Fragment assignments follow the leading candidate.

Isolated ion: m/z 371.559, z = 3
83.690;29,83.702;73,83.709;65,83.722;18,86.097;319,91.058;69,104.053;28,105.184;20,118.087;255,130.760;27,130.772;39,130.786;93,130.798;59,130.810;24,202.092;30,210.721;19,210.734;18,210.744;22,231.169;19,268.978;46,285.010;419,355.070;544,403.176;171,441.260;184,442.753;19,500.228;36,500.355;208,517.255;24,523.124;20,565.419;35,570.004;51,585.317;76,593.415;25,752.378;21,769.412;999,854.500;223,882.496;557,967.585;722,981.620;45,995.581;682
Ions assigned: y(1) (118.087); y(2) (231.169); y(4) (500.355); y(8) (981.620); b(3) (403.176); b(3)++ (202.092); b(4) (500.228); b(6) (769.412); b(7) (882.496); b(8) (995.581); a(7) (854.500); a(8) (967.585); internal-PIRIL (593.415); immonium L/I (86.097); immonium M (104.053)
Likeliest peptide: MRDPIRILV 99%
Mods: none
Formula: C49H89N15O12S
Theoretical neutral mass: 1111.6536 Da
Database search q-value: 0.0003
Measured neutral mass: 1111.655 Da
Residues whose order the peaks leave open: R2-D3

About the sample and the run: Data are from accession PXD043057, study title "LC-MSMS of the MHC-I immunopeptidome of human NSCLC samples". The sample material stems from Homo sapiens. Sample conditions: material: lung tumor tissue; clinical group: non-small cell lung carcinoma; extract: MHC class I immunoprecipitation (W6/32), eluted peptides. Digestion enzyme: none used. Instrument = orbitrap.